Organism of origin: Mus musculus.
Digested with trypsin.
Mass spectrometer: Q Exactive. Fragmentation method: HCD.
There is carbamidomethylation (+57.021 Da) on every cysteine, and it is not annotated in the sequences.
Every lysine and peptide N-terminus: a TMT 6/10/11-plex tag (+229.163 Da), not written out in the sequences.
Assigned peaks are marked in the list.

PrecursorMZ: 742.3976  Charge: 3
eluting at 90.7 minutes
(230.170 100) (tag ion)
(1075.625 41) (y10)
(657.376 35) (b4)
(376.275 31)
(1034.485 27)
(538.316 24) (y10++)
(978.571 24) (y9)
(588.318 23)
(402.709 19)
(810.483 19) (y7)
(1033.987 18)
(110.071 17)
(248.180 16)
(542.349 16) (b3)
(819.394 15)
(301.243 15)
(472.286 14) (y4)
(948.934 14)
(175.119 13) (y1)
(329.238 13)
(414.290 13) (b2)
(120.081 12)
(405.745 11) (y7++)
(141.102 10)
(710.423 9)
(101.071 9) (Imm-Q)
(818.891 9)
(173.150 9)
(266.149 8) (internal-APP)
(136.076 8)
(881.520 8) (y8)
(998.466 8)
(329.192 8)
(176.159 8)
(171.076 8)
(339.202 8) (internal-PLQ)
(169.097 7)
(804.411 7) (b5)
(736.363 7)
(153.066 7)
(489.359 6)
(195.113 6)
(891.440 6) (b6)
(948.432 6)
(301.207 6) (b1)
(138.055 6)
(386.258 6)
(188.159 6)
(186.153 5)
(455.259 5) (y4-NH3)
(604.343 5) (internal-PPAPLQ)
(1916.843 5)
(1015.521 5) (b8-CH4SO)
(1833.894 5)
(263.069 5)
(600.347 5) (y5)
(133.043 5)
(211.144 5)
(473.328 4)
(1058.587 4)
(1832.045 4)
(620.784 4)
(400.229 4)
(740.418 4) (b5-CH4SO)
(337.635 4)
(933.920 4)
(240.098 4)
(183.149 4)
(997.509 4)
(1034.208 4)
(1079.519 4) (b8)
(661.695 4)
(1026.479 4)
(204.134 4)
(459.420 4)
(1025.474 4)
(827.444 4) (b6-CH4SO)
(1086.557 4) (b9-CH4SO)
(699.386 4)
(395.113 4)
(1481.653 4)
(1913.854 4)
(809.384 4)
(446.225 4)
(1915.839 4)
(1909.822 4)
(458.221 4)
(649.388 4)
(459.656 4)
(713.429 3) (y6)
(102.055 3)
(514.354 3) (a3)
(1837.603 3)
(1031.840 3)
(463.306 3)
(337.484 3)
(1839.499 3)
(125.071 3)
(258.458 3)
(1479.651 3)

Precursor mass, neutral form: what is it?
2224.171 Da, found by subtracting 1.00728 from the m/z and multiplying the difference by 3.

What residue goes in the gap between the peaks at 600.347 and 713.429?
Peak-to-peak difference 113.082; matches leucine or isoleucine (L/I), residue mass 113.084.

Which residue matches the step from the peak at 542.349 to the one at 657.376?
With a residue mass of 115.027, aspartate (D) matches the gap of 115.027.

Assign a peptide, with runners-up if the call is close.
ALQDM[Oxidation]SSTAPPAPLQPSIR, secure, 99%

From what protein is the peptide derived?
Phosphatidylinositol 3,4,5-trisphosphate 5-phosphatase 2 (Inppl1, Q6P549), residues 285 to 303.

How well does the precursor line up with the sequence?
m/z calculated: 742.3981. Resulting error: -0.7 ppm.

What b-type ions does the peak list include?
b1, b2, b3, b4, b5, b6 and b8.

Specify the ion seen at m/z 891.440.
What appears at m/z 891.440 is b6, namely the first 6 residues (ALQDMS), charge 1+.